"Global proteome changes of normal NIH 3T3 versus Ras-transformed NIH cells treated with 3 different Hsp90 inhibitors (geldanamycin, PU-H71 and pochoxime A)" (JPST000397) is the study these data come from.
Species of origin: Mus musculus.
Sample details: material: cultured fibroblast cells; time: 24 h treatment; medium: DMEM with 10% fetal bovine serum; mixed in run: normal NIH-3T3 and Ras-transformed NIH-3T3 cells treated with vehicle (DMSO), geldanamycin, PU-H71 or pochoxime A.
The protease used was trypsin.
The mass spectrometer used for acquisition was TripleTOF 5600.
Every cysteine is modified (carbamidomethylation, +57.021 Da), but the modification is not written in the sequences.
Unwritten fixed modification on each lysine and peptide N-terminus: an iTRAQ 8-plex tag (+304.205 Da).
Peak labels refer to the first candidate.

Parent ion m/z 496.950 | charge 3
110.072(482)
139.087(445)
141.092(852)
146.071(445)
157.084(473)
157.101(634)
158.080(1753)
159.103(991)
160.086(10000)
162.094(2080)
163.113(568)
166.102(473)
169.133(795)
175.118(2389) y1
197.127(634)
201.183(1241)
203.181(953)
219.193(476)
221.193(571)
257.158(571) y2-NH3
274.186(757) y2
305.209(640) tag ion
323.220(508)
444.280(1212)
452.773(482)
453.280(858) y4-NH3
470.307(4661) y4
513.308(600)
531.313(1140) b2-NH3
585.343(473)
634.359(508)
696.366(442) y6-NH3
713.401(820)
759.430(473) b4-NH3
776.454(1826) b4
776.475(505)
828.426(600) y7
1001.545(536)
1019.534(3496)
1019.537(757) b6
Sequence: RSLDQDPVVR 99%
Modifications: only the fixed ones
Calculated mass: 1487.8363 Da
Share of listed intensity explained: 31%
Bonds covered: 5 of 9
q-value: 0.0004
Taxon: Mus musculus
Stretches of unproven order: R1-L3, Q5-D6, P7-V8